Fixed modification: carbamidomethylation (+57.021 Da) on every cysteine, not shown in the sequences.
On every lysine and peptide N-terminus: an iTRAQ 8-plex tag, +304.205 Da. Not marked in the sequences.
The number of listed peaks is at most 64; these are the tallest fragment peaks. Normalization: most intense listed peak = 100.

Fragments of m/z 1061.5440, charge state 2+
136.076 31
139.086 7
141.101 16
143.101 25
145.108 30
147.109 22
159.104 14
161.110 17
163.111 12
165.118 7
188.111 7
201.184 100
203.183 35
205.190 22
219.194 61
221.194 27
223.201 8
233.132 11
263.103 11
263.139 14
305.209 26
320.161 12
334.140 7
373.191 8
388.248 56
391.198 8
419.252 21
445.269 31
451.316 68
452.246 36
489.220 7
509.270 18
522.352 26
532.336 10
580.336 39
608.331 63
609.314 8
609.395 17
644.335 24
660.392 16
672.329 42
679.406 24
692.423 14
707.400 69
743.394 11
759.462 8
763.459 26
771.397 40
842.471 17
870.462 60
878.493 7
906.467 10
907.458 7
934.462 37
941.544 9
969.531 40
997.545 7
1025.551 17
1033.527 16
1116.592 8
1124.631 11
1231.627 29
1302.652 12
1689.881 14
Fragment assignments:
y1: 451.316
y2: 522.352
b1: 452.246
b2: 509.270
b3: 672.329
b4: 771.397
b5: 934.462
b6: 1033.527
y4-CH4SO: 692.423
y5-CH4SO: 763.459
y7-CH4SO: 1025.551
b2-CH4SO: 445.269
b3-CH4SO: 608.331
b4-CH4SO: 707.400
b5-CH4SO: 870.462
b6-CH4SO: 969.531
b7-CH4SO: 1116.592
b8-CH4SO: 1231.627
a3: 644.335
a5: 906.467
int. GYV: 320.161
int. FDA: 334.140
immonium Y: 136.076
tag ion: 305.209
Peptide matches:
1) M[Oxidation]GYVYVFDAM[Oxidation]SAK (very high, 99%)
PTMs: oxidation on M1 and oxidation on M10; Elemental formula: C82[13C]14H148N20[15N]2O27S2; Monoisotopic mass: 2121.0736 Da; Cleavages seen: 8 of 12; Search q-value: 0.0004; From protein: Clathrin heavy chain linker core motif domain-containing protein (PTTT1_LOCUS16091, A0A8J9S407); Residues: 264-276; Organism: Phaeodactylum tricornutum; Precursor neutral mass: 2121.073 Da

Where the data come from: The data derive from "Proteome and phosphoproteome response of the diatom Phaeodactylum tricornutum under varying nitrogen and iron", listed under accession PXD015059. Species of origin: Phaeodactylum tricornutum. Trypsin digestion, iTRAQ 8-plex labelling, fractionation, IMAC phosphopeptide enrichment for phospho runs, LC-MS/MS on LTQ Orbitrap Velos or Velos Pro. Sample conditions: material: cells. Digested with trypsin. The peptides were measured on LTQ Orbitrap Velos.